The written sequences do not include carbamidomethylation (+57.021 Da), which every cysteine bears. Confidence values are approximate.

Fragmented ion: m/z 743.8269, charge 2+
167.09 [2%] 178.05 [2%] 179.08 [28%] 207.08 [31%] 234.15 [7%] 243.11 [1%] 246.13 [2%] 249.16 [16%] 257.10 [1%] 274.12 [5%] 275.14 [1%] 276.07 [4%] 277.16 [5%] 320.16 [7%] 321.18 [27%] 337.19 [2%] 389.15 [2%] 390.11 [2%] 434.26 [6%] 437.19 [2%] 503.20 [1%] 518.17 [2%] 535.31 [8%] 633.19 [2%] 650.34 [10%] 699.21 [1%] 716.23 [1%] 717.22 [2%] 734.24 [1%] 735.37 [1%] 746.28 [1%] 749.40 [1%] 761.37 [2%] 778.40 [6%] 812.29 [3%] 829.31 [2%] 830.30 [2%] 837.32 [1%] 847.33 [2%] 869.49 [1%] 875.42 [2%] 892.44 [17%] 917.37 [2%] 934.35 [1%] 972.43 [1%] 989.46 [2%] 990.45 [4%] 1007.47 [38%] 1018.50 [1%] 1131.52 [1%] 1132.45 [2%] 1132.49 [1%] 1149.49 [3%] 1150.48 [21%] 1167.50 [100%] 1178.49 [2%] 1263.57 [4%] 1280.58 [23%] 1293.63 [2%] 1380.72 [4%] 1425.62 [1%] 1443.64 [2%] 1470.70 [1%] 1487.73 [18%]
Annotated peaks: y(2) (234.15); y(3) (321.18); y(4) (434.26); y(5) (535.31); y(6) (650.34); y(7) (778.40); y(8) (892.44); y(9) (1007.47); y(10) (1167.50); y(11) (1280.58); b(1) (207.08); b(2) (320.16); b(6) (837.32); y(7)-NH3 (761.37); y(8)-NH3 (875.42); y(9)-H2O (989.46); y(9)-NH3 (990.45); y(10)-H2O (1149.49); y(10)-NH3 (1150.48); y(11)-NH3 (1263.57); a(1) (179.08); int NQ (243.11); int IC-CO (246.13); int IC (274.12); int CD (276.07); int ICD (389.15); int CDN (390.11); int ICDN (503.20); int CDNQ (518.17)
Top candidate: [+43.0058]-YICDNQDTISSK
Reliability: 75%
Could also be: another sequence or form [25%]
Observed mass: 1485.639 Da

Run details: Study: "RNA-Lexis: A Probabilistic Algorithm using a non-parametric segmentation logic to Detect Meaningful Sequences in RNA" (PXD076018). The biological source of the sample is Homo sapiens. The protein sample was treated with trypsin for digestion. Instrument of acquisition: Orbitrap Exploris 480. Fragment peaks have been charge-reduced to 1+ wherever their charge could be determined.